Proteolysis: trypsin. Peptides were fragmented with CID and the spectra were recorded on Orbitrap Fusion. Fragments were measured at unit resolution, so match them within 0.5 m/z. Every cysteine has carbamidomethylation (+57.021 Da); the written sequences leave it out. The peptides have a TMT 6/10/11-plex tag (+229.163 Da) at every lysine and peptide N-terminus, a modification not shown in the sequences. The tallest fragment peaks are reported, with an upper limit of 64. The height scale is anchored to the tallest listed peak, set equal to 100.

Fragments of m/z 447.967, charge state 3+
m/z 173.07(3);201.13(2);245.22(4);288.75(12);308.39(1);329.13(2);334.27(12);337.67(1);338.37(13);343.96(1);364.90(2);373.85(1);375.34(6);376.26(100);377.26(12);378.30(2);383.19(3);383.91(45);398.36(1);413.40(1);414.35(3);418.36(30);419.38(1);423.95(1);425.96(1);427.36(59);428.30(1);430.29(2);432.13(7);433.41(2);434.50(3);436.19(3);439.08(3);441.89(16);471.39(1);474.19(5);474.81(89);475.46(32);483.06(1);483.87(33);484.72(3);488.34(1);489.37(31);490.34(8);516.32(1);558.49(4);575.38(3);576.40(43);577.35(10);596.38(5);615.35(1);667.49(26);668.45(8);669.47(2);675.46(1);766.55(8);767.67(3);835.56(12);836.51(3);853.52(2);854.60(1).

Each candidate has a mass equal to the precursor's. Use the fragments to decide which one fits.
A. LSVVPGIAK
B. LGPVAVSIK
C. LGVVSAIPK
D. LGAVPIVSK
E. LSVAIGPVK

LGPVAVSIK, option B. b and y ions that find a matching peak: 2 for A, 13 for B, 3 for C, 6 for D and 3 for E.

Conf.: 0.99
Ion assignments:
  376.26 y(1)
  489.37 y(2)
  245.22 y(2)^2+
  576.40 y(3)
  288.75 y(3)^2+
  675.46 y(4)
  338.37 y(4)^2+
  596.38 b(4)
  667.49 b(5)
  334.27 b(5)^2+
  766.55 b(6)
  383.91 b(6)^2+
  853.52 b(7)
  427.36 b(7)^2+
  483.87 b(8)^2+
  558.49 y(3)-H2O
  414.35 y(6)-H2O^2+
  835.56 b(7)-H2O
  418.36 b(7)-H2O^2+
  474.81 b(8)-H2O^2+
  441.89 p-H2O^3+
  377.26 y(1) isotope
  490.34 y(2) isotope
  577.35 y(3) isotope
  668.45 b(5) isotope
  767.67 b(6) isotope
  836.51 b(7)-H2O isotope
  854.60 b(7) isotope